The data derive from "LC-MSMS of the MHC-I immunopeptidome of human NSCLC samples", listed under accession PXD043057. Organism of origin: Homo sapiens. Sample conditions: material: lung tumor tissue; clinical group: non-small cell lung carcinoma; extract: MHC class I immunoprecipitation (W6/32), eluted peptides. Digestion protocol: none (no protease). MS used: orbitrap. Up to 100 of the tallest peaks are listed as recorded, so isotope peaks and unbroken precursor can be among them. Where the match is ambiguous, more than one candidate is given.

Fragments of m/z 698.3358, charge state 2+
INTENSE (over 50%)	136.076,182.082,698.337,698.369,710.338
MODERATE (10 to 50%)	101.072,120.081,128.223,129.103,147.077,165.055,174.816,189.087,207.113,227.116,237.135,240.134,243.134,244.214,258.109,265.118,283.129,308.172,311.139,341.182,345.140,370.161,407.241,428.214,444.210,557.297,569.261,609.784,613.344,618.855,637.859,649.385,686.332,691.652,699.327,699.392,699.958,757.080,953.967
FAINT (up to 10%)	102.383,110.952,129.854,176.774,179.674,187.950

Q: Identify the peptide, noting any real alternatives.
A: VSEQLEPAATSTY
Reliability: firm

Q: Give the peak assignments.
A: 698.34: parent²⁺ | 710.34: y7 | 136.08: imm Y | 182.08: y1 | 283.13: y2 | 345.14: internal SEQ | 341.18: internal PAAT | 444.21: b4 | 686.33: b6 | 265.12: y2-H2O | 557.30: b5 | 370.16: y3 | 428.21: internal PAATS | 101.07: imm Q | 240.13: internal PAA

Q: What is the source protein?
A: Plakophilin-3 (PKP3, Q9Y446), residues 198 to 210.

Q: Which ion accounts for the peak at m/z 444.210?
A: That's b4 at m/z 444.210, in other words the first 4 residues (VSEQ), charge 1+.

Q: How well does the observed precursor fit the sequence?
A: Theoretical m/z 698.3355; mass error +0.4 ppm.

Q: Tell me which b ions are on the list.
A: b4, b5 and b6.